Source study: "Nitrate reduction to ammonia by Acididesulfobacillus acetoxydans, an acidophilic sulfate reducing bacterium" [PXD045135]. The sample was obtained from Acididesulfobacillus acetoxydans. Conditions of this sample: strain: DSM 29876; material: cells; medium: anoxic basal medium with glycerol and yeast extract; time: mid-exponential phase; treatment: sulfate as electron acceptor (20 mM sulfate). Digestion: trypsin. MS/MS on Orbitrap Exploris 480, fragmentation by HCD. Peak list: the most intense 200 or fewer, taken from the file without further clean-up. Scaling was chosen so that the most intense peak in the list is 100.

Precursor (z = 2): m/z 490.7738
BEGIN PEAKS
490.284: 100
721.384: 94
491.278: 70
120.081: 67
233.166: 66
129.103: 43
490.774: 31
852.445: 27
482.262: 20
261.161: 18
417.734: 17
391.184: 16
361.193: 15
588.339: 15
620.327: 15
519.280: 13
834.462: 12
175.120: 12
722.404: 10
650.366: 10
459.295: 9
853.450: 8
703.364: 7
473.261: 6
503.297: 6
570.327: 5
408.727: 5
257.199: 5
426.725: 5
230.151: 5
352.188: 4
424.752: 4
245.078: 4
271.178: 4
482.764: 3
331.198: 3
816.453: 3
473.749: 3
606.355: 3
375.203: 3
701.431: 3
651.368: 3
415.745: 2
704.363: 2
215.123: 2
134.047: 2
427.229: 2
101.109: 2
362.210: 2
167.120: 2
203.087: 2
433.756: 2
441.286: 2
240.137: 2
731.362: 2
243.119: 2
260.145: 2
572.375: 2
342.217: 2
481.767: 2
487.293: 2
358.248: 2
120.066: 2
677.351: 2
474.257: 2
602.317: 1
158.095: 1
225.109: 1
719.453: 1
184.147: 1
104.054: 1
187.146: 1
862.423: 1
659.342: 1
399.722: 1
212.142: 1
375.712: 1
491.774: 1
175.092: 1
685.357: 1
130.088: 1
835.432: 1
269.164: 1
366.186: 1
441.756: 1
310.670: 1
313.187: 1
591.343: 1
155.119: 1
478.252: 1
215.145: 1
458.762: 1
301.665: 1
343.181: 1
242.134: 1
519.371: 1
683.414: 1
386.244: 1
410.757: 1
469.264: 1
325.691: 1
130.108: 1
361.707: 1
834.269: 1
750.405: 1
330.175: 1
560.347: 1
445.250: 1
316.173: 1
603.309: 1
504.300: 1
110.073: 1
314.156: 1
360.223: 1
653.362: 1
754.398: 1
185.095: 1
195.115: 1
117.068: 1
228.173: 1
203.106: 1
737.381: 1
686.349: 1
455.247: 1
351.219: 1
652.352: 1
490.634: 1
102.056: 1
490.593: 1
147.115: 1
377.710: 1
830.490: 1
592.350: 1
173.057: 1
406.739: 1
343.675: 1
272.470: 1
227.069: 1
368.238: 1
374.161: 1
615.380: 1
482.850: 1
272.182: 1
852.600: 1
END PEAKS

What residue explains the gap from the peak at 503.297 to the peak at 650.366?
A residue mass of 147.068, that of phenylalanine (F), matches the observed gap of 147.069.

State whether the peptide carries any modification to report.
No modification to report.

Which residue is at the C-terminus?
Arginine [R].

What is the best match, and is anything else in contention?
  KMAFKAER | firm

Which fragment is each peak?
101.109 = a1 | 102.056 = immonium E | 104.054 = immonium M | 120.081 = immonium F | 158.095 = y1-NH3 | 175.120 = y1 | 242.134 = b2-H2O | 243.119 = b2-NH3 | 260.145 = b2 | 314.156 = b3-NH3 | 325.691 = y5^2+ | 375.203 = y3 | 426.725 = y7^2+ | 427.229 = y7^2+ M+1 | 478.252 = b4 | 481.767 = precursor-H2O^2+ | 482.262 = precursor-NH3^2+ | 482.764 = precursor-NH3^2+ M+1 | 490.774 = precursor^2+ | 503.297 = y4 | 504.300 = y4 M+1 | 588.339 = b5-H2O | 650.366 = y5 | 651.368 = y5 M+1 | 852.445 = y7 | 853.450 = y7 M+1

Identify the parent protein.
3-aminobutyryl-CoA ammonia lyase (DEACI_2075, A0A8S0W826), residues 84 to 91.

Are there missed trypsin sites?
Count: 2. Location: after K1 and K5.

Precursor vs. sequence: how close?
Expected m/z 490.7709; deviation +5.8 ppm.

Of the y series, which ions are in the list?
y1, y3, y4, y5 and y7.